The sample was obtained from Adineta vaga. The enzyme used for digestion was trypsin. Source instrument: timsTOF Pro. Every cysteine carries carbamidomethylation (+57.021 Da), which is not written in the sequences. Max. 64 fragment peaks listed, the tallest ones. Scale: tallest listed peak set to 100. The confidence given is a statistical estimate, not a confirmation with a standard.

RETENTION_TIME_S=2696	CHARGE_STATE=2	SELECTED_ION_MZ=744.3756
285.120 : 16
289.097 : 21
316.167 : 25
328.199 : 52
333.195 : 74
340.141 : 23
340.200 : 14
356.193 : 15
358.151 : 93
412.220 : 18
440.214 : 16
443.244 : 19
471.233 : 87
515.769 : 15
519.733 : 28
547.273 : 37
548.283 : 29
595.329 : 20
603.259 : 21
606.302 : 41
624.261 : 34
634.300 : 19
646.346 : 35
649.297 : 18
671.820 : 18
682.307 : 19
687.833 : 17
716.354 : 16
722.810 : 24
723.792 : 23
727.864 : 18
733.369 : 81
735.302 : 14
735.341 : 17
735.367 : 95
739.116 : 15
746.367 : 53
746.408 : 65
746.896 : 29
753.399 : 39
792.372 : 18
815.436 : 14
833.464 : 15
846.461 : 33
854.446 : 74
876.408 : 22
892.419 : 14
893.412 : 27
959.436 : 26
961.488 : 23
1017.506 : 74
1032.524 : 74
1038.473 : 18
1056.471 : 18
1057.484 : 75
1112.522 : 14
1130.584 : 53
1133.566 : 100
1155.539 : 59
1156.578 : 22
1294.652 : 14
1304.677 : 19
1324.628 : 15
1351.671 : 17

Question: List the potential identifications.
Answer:
- HGYIYTGTYVWK (0.99)

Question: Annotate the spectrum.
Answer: y2-NH3 (316.167), y2 (333.195), b3-H2O (340.141), b3 (358.151), a4 (443.244), b4 (471.233), b9-H2O²⁺ (519.733), y4 (595.329), a5 (606.302), b5 (634.300), b6 (735.341), precursor-H2O²⁺ (735.367), y6 (753.399), b7 (792.372), y7 (854.446), b8 (893.412), y8 (1017.506), b9-H2O (1038.473), b9 (1056.471), y9 (1130.584), b10 (1155.539)

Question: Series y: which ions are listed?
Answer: y2, y4, y6, y7, y8 and y9.

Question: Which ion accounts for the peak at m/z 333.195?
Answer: Assignment for m/z 333.195: y2, i.e. the last 2 residues (WK), charge 1+.

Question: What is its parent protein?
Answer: Glucose-6-phosphate 1-dehydrogenase (EDS130_LOCUS19137, A0A814MTK5, Adineta ricciae), residues 513 to 524 (other genes whose proteins hold it: 4).

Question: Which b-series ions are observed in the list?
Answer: b3, b4, b5, b6, b7, b8, b9 and b10.